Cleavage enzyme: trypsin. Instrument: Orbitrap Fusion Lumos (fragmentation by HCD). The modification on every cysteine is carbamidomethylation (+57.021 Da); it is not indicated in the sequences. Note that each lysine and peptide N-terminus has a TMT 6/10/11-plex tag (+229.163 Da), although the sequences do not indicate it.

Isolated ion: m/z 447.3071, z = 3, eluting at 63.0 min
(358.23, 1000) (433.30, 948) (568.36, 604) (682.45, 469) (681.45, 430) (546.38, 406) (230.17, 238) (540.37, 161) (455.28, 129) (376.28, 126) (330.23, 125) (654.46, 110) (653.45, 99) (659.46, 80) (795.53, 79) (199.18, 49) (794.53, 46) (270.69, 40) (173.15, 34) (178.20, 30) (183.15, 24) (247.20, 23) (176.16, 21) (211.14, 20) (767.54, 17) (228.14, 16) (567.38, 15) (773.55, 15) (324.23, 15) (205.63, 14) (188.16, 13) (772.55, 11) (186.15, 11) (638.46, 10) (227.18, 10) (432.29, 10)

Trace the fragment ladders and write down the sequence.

Charge 3+ and m/z 447.3071 put the neutral mass of the precursor at 1338.899 Da.

The y series is read from the C-terminus and starts from water plus a proton (19.018):
y1 376.28: +357.26 = K(+229.16)
y2 433.30: +57.02 = G
y3 546.38: +113.08 = L/I
y4 659.46: +113.08 = L/I
y5 772.55: +113.09 = L/I
From the end of the y ladder to the whole peptide (MH+): 567.36 = a gap (residues unknown)

Starting from a proton (1.007), the b series reads from the N-terminus:
b1 358.23: +357.22 = Q with the terminal +229.16
b2 455.28: +97.05 = P
b3 568.36: +113.08 = L/I
b4 681.45: +113.09 = L/I
b5 794.53: +113.08 = L/I
Gap between the last b ion and the whole peptide (MH+, less water): 527.37 = a gap (residues unknown)

The matched sequence, QPLLIIGK, has a theoretical mass of 1338.900 Da. The ladders do not distinguish L from I.

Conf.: 0.99
Assignments: 358.23 -> b1, 433.30 -> y2, 568.36 -> b3, 681.45 -> b4, 546.38 -> y3, 230.17 -> whole tag, 540.37 -> a3, 455.28 -> b2, 376.28 -> y1, 330.23 -> y4²⁺, 653.45 -> a4, 659.46 -> y4, 199.18 -> internal LL-CO, 794.53 -> b5, 183.15 -> internal PL-CO, 211.14 -> internal PL, 324.23 -> internal PLL, 772.55 -> y5, 227.18 -> internal LL